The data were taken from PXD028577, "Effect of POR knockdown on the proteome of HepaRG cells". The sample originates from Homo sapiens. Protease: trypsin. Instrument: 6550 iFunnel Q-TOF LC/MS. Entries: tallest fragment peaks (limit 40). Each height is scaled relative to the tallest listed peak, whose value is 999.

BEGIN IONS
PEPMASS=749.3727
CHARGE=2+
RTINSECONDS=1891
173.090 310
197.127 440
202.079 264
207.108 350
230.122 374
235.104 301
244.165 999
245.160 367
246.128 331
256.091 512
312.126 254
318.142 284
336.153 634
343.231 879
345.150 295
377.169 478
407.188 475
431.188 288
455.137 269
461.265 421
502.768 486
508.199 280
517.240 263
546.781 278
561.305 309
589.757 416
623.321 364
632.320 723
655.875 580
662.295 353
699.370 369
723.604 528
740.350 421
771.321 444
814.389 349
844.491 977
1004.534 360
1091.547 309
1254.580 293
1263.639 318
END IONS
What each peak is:
  244.165 y2
  844.491 y8
  343.231 y3
  632.320 y12²⁺
  336.153 b3
  502.768 y9²⁺
  407.188 b4
  197.127 internal PV
  623.321 y12-H2O²⁺
  1004.534 y9
  1263.639 y12
  173.090 internal TA
  1091.547 y10
  235.104 b2
  1254.580 b12
  318.142 b3-H2O
Sequences that fit: {"SFTASC(cam)PVSAFVPK": "almost certain"}
Chemical formula: C68H104N16O20S
Calculated mass: 1496.7334 Da
Explained intensity: 48%
Cleavages seen: 7 of 13
Protein: Oxaloacetate tautomerase FAHD1, mitochondrial (FAHD1, Q6P587)
Protein positions: 121-134
Observed mass: 1496.731 Da
Residues the ladder does not order: S1-F2, P7-F11, P13-K14